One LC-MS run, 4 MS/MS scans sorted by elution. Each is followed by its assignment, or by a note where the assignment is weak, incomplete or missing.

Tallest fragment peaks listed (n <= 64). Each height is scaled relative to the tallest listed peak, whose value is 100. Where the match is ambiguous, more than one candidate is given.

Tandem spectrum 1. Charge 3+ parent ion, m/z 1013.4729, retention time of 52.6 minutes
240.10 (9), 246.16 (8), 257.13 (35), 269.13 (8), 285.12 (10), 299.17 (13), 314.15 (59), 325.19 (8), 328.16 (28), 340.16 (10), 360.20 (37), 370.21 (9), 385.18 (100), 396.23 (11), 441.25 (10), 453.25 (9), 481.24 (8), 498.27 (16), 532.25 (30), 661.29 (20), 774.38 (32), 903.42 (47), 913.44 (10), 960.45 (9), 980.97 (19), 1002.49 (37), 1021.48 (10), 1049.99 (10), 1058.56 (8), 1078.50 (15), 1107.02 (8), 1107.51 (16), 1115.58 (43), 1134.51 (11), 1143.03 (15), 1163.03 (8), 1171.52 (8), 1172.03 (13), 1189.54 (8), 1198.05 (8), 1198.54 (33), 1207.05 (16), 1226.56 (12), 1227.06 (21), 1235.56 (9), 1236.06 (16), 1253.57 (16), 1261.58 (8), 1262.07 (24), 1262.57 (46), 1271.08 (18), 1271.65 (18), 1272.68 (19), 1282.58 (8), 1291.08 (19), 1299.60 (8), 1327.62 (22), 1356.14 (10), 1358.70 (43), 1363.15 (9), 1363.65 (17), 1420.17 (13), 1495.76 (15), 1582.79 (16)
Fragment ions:
246.16	y2
257.13	internal-QQ
299.17	internal-NAL
314.15	b3
360.20	y3
370.21	internal-LQQ
385.18	b4
441.25	internal-ALQQ
481.24	b5-17
498.27	b5
532.25	y5
661.29	y6
774.38	y7
903.42	y8
913.44	y17^2
1002.49	y9
1021.48	y19^2
1078.50	y20^2
1115.58	y10
1134.51	y21-17^2
1143.03	y21^2
1198.05	y22-18^2
1198.54	y22-17^2
1207.05	y22^2
1262.07	y23-18^2
1262.57	y23-17^2
1271.08	y23^2
1327.62	y24^2
1358.70	y13
1363.15	y25^2
1363.65	y25^2 M+1
1420.17	y26^2
1495.76	y14
1582.79	y15
Best candidate: [Carbamidomethyl]-AANALQQENSENESHSGVLVELEGDNAR
P(correct): 0.60

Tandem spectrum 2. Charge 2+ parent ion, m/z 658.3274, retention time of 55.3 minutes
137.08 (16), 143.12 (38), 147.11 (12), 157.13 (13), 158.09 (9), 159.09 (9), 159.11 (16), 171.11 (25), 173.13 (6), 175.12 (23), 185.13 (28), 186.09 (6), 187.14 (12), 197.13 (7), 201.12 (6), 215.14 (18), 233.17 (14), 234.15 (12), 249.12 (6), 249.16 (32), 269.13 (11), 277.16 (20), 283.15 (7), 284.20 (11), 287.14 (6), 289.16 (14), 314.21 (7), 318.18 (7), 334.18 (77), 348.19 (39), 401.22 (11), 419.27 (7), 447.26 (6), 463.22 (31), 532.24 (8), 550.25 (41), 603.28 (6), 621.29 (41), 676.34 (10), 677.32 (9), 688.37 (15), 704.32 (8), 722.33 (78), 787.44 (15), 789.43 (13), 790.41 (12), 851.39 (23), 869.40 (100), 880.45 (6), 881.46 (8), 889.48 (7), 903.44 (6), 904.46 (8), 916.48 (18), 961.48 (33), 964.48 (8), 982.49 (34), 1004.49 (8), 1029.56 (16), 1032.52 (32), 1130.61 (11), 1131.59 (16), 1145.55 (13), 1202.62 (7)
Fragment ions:
143.12	a2
147.11	y1
171.11	b2
234.15	y2
249.12	internal-FT
249.16	internal-LY-28
277.16	internal-LY
334.18	b3
348.19	y3
419.27	a4
447.26	b4
463.22	y4
532.24	y5-18
550.25	y5
603.28	y6-18
621.29	y6
704.32	y7-18
722.33	y7
851.39	y8-18
869.40	y8
964.48	y9-18
982.49	y9
1145.55	y10
Best candidate: GLYLFTASN[Deamidated]NSK
P(correct): 0.95
Calculated mass: 1314.6456 Da
Residues whose order the peaks leave open: G1-L2

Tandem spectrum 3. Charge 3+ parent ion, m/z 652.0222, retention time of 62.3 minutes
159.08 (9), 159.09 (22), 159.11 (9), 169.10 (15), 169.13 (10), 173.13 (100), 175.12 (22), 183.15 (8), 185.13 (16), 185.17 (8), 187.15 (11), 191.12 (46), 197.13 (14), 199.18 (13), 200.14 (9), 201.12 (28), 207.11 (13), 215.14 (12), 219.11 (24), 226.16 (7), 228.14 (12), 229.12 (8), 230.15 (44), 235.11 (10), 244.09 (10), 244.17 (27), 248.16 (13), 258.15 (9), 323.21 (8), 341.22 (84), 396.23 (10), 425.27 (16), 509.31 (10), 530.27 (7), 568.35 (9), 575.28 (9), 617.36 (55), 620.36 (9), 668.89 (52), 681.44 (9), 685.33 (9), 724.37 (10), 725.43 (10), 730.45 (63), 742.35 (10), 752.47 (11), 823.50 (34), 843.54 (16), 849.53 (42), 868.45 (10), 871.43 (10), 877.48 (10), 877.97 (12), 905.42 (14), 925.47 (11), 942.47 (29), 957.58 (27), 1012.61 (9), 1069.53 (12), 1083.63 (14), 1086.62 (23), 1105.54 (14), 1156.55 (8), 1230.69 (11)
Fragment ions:
173.13	a2
201.12	b2
226.16	y2-18
244.17	y2
323.21	y3-18
341.22	y3
396.23	internal-PALN
425.27	y8^2
509.31	internal-PALNL
568.35	y5
681.44	y6
724.37	b6
752.47	y7
849.53	y8
871.43	b7
877.48	y15^2
877.97	y15^2 M+1
942.47	b8
1083.63	y10
1105.54	b9
1230.69	y11
Best candidate: SIEVTH[Carbamidomethyl]FAYPALNLPPK
P(correct): 0.50
Competing matches: SIE[Carbamidomethyl]VTHFAYPALNLPPK 0.15

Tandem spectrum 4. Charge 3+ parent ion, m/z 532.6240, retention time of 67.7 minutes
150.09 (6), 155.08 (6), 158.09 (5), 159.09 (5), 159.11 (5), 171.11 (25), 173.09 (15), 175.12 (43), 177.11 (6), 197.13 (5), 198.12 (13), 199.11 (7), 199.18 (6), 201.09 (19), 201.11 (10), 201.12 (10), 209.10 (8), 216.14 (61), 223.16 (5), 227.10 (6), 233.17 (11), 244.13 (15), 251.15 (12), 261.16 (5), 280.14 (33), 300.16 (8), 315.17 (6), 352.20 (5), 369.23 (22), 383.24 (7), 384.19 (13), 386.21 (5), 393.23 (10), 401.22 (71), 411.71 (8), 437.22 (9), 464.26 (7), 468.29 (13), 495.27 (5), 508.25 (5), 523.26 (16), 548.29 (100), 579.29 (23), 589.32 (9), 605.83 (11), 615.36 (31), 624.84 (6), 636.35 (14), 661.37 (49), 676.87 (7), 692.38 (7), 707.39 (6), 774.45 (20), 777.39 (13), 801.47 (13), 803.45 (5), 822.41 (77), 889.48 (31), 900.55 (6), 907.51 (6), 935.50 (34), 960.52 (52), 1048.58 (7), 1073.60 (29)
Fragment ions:
158.09	y1-17
171.11	internal-VA
175.12	y1
199.11	internal-PE-28
201.11	y3^2
209.10	internal-AH
216.14	a2
223.16	internal-HL-28
227.10	internal-PE
233.17	internal-IF-28
244.13	b2
251.15	internal-HL
261.16	internal-IF
280.14	internal-AAH
300.16	internal-LAD
315.17	b3
384.19	y3-17
386.21	b4
393.23	internal-AAHL
401.22	y3
411.71	b8^2
437.22	internal-HLAD
495.27	a5
523.26	b5
548.29	y4
605.83	y10^2
636.35	b6
661.37	y5
676.87	y12^2
707.39	b7
774.45	y6
822.41	b8
889.48	y7
907.51	a9
935.50	b9
960.52	y8
1048.58	b10
1073.60	y9
Best candidate: [Carbamidomethyl]-SVAAHLADIIFPER
P(correct): 0.65

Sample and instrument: Digest: trypsin. MS2 spectra: HCD, acquired on Orbitrap Fusion.